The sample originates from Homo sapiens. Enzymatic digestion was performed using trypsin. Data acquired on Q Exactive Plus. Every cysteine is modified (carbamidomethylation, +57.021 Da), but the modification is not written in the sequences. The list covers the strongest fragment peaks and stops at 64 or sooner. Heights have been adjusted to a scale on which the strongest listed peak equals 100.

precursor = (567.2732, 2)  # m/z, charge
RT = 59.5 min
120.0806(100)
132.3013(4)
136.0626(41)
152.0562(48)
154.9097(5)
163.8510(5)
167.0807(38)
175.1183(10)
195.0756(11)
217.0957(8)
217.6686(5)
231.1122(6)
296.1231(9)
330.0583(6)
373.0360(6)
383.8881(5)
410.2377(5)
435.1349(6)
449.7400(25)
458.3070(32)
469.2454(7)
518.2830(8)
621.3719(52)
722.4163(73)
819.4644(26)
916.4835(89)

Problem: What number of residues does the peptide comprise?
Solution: Residues: 9.

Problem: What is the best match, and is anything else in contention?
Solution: FS[Phospho]PTYGLLR
Estimated probability: 99%
Close rivals: none in contention

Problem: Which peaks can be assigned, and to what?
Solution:
F immonium: 120.0806
y1: 175.1183
b2-H3PO4: 217.0957
y7++: 410.2377
y4: 458.3070
parent-H3PO4++: 518.2830
y5: 621.3719
y6: 722.4163
y7: 819.4644

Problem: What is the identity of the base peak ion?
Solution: Ion: F immonium. m/z: 120.0806. Corresponds to the immonium ion of phenylalanine.

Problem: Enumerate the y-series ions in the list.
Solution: y1, y4, y5, y6 and y7.

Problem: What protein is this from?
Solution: Synemin (SYNM, O15061), residues 428 to 436.